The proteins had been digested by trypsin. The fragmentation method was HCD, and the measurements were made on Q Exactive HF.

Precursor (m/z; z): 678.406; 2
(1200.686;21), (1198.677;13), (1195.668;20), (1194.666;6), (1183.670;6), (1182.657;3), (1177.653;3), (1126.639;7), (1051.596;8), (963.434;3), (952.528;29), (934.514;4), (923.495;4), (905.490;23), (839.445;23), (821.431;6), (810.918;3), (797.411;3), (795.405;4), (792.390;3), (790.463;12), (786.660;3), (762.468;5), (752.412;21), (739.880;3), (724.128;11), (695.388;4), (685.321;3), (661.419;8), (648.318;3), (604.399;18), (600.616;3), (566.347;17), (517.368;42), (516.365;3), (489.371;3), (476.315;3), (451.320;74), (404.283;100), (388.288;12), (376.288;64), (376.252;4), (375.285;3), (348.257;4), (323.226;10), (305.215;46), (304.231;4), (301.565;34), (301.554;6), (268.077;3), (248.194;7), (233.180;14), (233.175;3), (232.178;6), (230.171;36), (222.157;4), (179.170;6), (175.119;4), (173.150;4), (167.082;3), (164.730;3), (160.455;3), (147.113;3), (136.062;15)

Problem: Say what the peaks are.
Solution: y1 +K(tmtpro) (451.320), y2 +D (566.347), y3 +E (695.388), y4 +G (752.412), y5 +S (839.445), y6 +L (952.528), b1 +(tmtpro)-V (404.283), b2 +L (517.368), b3 +S (604.399), b4 +G (661.419), b5 +E (790.463), b6 +D (905.490), y5-H2O (821.431), y6-H2O (934.514), a1 (376.288), a2 (489.371), a5 (762.468), tag ion (305.215)

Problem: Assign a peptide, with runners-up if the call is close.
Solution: (tmtpro)-VLSGEDK(tmtpro) (0.99)

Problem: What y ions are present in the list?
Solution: y1, y2, y3, y4, y5 and y6.

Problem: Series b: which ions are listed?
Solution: b1, b2, b3, b4, b5 and b6.